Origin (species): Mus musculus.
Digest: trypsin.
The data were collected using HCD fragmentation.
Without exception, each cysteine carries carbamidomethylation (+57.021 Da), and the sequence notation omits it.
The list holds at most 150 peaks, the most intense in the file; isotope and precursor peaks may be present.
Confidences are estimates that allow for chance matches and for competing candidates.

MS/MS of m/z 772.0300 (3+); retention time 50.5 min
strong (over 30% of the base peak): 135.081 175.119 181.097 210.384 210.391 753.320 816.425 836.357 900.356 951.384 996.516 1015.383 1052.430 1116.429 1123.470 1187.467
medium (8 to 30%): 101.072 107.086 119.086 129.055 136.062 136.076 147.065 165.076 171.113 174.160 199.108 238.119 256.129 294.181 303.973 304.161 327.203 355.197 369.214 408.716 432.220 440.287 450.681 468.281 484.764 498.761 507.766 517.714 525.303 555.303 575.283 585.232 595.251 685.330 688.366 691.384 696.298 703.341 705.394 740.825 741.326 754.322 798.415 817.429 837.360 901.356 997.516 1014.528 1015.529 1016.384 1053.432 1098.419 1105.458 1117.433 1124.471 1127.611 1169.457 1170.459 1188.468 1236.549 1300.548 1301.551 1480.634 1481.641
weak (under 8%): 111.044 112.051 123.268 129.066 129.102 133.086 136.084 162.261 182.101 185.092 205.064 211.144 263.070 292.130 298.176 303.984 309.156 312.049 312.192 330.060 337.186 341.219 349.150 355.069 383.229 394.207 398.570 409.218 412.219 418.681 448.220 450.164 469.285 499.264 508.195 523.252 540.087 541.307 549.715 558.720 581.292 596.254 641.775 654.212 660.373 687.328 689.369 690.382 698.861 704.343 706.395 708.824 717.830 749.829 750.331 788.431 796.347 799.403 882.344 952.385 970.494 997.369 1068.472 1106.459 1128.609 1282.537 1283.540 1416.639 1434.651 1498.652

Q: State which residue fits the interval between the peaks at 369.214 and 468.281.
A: gap=99.067; residue=valine (V); residue mass=99.068

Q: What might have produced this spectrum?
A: IPSAVGYQPTLATDM(+15.99)GTM(+31.99)QER
Assignment confidence: 90%

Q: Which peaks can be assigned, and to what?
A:
mz,ion
816.425,b8
753.320,y6
1116.429,y9
996.516,b10-H2O
181.097,internal-PT-H2O
1187.467,y10
1015.383,y8
1052.430,y9-CH4SO
900.356,y7
1123.470,y10-CH4SO
836.357,y7-CH4SO
951.384,y8-CH4SO
175.119,y1
688.366,b7
817.429,b8 iso1
171.113,internal-AV
1014.528,b10
101.072,Imm-Q
136.076,Imm-Y
595.251,y4
1188.468,y10 iso1
696.298,y5
1117.433,y9 iso1
525.303,b6
199.108,internal-PT
468.281,b5
1016.384,y8 iso1
355.197,internal-PSAV
575.283,internal-PSAVGY
1169.457,y10-H2O
740.825,y13-H2O 2+
1300.548,y11
1124.471,y10-CH4SO iso1
432.220,y3
450.681,y7 2+
997.516,b10-H2O iso1
1015.529,b10 iso1
754.322,y6 iso1
1170.459,y10-H2O iso1
369.214,b4
256.129,internal-PSA
238.119,internal-PSA-H2O
294.181,internal-PTL-H2O
304.161,y2
741.326,y13-H2O 2+ iso1
1481.641,y13-H2O iso1
901.356,y7 iso1
798.415,b8-H2O
1053.432,y9-CH4SO iso1
1127.611,b11
1236.549,y11-CH4SO
440.287,a5
1480.634,y13-H2O
837.360,y7-CH4SO iso1
585.232,y10-H2O 2+
1301.551,y11 iso1
1098.419,y9-H2O
185.092,internal-PS
750.331,y13 2+ iso1
641.775,y11-H2O 2+
952.385,y8-CH4SO iso1
312.192,internal-PTL
660.373,a7
549.715,y9-H2O 2+
418.681,y7-CH4SO 2+
689.369,b7 iso1
508.195,y8 2+
1128.609,b11 iso1
882.344,y7-H2O
799.403,b8-NH3
349.150,internal-GYQ
749.829,y13 2+
412.219,internal-PSAVG
1282.537,y11-H2O
558.720,y9 2+
298.176,b3
211.144,b2
205.064,internal-M(+15.99)G
788.431,a8
341.219,a4
292.130,internal-YQ
448.220,internal-VGYQ
997.369,y8-H2O
1434.651,y13-CH4SO
383.229,internal-PTLA
596.254,y4 iso1
1283.540,y11-H2O iso1
182.101,internal-PT-H2O iso1
1498.652,y13
263.070,internal-DM(+15.99)
469.285,b5 iso1
717.830,y13-CH4SO 2+
450.164,internal-GTM(+31.99)Q

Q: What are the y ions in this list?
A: y1, y2, y3, y4, y5, y6, y7, y8, y9, y10, y11 and y13.

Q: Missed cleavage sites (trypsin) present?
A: There are none.